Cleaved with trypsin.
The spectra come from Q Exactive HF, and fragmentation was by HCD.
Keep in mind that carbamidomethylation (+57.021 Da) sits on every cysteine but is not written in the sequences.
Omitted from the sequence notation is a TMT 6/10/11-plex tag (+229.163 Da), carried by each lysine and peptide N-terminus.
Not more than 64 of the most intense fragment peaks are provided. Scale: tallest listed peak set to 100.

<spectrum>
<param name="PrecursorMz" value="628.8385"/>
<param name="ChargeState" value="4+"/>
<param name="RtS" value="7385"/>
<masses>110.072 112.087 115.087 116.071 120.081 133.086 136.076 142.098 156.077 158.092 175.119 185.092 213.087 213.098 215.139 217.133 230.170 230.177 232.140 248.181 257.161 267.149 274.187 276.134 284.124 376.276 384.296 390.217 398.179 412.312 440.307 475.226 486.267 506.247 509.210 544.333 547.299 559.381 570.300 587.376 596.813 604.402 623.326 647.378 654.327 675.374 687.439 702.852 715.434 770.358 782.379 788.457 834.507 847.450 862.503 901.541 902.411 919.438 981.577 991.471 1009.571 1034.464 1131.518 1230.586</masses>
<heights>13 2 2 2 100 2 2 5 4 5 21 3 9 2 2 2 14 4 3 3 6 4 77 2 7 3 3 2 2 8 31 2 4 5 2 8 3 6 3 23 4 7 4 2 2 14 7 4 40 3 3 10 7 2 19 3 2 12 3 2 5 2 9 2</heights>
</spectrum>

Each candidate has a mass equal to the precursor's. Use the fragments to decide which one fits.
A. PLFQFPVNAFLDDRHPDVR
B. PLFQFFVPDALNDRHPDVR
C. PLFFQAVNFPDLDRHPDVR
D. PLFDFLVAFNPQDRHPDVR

Option B.

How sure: 99%
Peaks accounted for: 110.07 = immonium H; 112.09 = immonium R-NH3; 120.08 = immonium F; 158.09 = y1-NH3; 175.12 = y1; 185.09 = int PD-CO; 213.09 = int PD; 230.17 = tag ion; 257.16 = y2-NH3; 274.19 = y2; 276.13 = int FQ; 284.12 = int PDA; 390.22 = y6^2; 412.31 = a2; 440.31 = b2; 486.27 = y4; 506.25 = int DRHP; 559.38 = a3; 587.38 = b3; 596.81 = y10^2; 623.33 = y5; 654.33 = y11^2; 687.44 = a4; 702.85 = y12^2; 715.43 = b4; 834.51 = a5; 862.50 = b5; 981.58 = a6; 991.47 = y8-NH3; 1009.57 = b6